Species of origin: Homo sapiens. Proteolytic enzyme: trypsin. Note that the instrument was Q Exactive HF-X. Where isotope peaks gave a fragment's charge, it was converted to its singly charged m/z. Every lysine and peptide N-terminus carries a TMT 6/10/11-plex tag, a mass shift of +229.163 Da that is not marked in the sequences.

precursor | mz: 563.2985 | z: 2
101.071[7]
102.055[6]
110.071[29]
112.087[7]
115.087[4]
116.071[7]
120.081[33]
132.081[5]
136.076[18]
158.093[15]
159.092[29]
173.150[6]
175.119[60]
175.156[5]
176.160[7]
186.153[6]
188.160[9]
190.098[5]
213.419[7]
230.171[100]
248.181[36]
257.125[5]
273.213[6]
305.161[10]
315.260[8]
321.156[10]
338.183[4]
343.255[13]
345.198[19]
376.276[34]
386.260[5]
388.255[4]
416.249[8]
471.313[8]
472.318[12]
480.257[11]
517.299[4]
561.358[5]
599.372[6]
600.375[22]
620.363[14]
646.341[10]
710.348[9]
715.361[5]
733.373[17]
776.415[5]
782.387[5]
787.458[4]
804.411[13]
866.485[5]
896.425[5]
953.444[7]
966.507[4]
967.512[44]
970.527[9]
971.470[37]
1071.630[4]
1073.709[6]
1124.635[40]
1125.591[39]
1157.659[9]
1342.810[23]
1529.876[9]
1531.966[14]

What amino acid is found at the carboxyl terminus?
Arginine, written R.

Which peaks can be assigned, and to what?
175.119 -> y1, 480.257 -> y4, 710.348 -> y6, 416.249 -> b1, 517.299 -> b2, 646.341 -> b3, 733.373 -> b4, 804.411 -> b5, 158.093 -> y1-NH3, 305.161 -> y2-NH3, 715.361 -> b4-H2O, 388.255 -> a1, 776.415 -> a5, 1125.591 -> p, 102.055 -> imm. E, 112.087 -> imm. R-NH3, 120.081 -> imm. F, 159.092 -> imm. W, 230.171 -> whole tag

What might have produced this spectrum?
WTESAFR
How sure: 98%

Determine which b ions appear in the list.
b1, b2, b3, b4 and b5.

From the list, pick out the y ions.
y1, y4 and y6.